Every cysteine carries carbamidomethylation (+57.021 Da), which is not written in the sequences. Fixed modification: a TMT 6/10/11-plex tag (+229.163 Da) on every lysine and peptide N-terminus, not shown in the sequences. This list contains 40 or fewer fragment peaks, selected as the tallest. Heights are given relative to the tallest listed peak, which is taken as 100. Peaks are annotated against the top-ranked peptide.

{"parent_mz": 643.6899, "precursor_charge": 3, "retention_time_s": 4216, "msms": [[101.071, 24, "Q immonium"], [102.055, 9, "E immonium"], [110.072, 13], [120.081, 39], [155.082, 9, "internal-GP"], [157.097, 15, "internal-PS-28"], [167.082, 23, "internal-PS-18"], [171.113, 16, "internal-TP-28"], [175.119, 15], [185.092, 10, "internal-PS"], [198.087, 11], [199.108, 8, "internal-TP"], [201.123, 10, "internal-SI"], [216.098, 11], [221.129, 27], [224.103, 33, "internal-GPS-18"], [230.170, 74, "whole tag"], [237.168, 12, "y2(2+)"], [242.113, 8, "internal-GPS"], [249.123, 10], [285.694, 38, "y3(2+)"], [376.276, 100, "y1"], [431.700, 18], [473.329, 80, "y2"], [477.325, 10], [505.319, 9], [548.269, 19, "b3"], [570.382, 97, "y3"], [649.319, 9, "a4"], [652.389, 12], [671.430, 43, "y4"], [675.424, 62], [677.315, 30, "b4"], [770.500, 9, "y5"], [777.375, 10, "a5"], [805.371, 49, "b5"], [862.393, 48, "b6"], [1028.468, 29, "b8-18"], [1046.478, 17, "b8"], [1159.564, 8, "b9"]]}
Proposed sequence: GTCEQGPSIVTPPK
Certainty: 0.99
Chemical formula: C78[13C]8H143N19[15N]2O26S
Calculated monoisotopic mass: 1928.0443 Da
Explained intensity: 78%
Residues whose order the peaks leave open: G1-C3, P7-S8

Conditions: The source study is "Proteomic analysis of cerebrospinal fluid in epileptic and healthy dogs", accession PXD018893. The analysed material came from Canis lupus familiaris. Conditions of this sample: material: cerebrospinal fluid. The peptides come from proteins digested with trypsin. The measurements were made on Q Exactive Plus.